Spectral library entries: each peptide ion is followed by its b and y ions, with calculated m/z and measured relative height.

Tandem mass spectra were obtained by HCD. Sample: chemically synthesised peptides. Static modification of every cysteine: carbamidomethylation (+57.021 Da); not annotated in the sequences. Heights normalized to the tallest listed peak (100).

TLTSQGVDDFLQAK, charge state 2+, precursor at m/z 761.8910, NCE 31
147.1128 | 12 y1
215.1390 | 100 b2
218.1499 | 29 y2
316.1867 | 31 b3
346.2085 | 32 y3
403.2187 | 4 b4
459.2926 | 24 y4
531.2773 | 4 b5
560.7853 | 7 y10(2+)
588.2988 | 3 b6
604.3013 | 2 y11(2+)
606.3610 | 26 y5
654.8251 | 4 y12(2+)
687.3672 | 2 b7
721.3879 | 22 y6
836.4149 | 52 y7
935.4833 | 20 y8
992.5048 | 99 y9
1120.5634 | 13 y10
1207.5953 | 38 y11
1308.6431 | 37 y12

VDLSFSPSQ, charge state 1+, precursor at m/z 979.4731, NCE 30
147.0764 | 19 y1
215.1026 | 4 b2
234.1084 | 28 y2
328.1867 | 4 b3
331.1612 | 100 y3
415.2187 | 6 b4
418.1932 | 40 y4
562.2871 | 2 b5
565.2617 | 3 y5
649.3192 | 5 b6

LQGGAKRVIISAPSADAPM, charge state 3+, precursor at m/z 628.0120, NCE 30
150.0583 | 3 y1
242.1499 | 6 b2
247.1111 | 100 y2
299.1714 | 1 b3
318.1482 | 4 y3
597.8695 | 6 b12(2+)
646.3959 | 1 b13(2+)
689.9119 | 5 b14(2+)
711.4260 | 1 b7
725.4304 | 3 b15(2+)
782.9439 | 35 b16(2+)
818.4625 | 18 b17(2+)
923.5785 | 1 b9
1036.6626 | 2 b10
1194.7317 | 6 b12

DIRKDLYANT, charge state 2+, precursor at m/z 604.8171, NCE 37
120.0655 | 40 y1
229.1183 | 11 b2
234.1084 | 27 y2
314.6743 | 11 b5(2+)
371.2163 | 8 b6(2+)
385.2194 | 23 b3
452.7480 | 12 b7(2+)
488.2665 | 21 b8(2+)
513.3143 | 38 b4
545.2880 | 13 b9(2+)
547.3036 | 6 y9(2+)
628.3413 | 100 b5
741.4254 | 55 b6
904.4887 | 66 b7
975.5258 | 63 b8
980.5160 | 4 y8
1089.5687 | 11 b9